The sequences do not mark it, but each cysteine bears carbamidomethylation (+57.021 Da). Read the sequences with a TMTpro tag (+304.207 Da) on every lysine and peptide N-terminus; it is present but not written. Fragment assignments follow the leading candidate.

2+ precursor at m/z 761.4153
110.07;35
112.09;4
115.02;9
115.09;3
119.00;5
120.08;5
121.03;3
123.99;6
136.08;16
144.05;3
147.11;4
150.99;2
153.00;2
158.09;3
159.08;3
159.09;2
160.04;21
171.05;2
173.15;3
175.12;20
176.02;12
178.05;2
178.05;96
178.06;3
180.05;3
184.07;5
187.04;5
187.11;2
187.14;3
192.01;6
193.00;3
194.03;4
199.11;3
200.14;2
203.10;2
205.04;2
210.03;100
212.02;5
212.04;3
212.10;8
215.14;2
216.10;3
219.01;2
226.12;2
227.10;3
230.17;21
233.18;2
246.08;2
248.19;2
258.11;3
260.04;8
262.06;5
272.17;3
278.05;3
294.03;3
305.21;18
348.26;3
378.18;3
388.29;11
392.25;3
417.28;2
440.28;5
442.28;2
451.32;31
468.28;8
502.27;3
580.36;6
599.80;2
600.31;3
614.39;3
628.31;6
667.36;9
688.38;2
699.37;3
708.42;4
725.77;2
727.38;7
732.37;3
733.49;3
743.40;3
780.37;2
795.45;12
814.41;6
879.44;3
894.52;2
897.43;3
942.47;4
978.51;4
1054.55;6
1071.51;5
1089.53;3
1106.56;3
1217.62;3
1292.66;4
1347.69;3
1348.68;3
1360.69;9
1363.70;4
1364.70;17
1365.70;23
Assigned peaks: 451.32 y1; 580.36 y2; 708.42 y3; 795.45 y4; 894.52 y5; 1054.55 y6; 468.28 b1; 628.31 b2; 727.38 b3; 814.41 b4; 942.47 b5; 1071.51 b6; 440.28 a1; 600.31 a2; 136.08 imm(Y); 305.21 whole tag
Possible identities: {"YCVSQEK": "near certain, 99%"}
Formula: C54[13C]14H110N12[15N]4O20S; Monoisotopic mass: 1520.8154 Da; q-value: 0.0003; Measured neutral mass: 1520.816 Da

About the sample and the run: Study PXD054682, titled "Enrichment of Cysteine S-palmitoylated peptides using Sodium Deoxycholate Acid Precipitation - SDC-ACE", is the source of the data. The study's record names Acyrthosiphon pisum and Mus musculus. Sample conditions: material: tissue membrane protein fraction (pooled TMT mix of six tissues); tmt channels: kidney, heart, brain, liver, brown adipose tissue, white adipose tissue (2 replicates each), tissue mixture; extract: SDC-ACE enriched de-palmitoylated peptides; method: TMTpro labelling, high pH RP fractionation, Orbitrap Exploris 480, HCD; fraction: high pH fraction 05. Enzymatic digestion was performed using trypsin. Peptide fragmentation: HCD.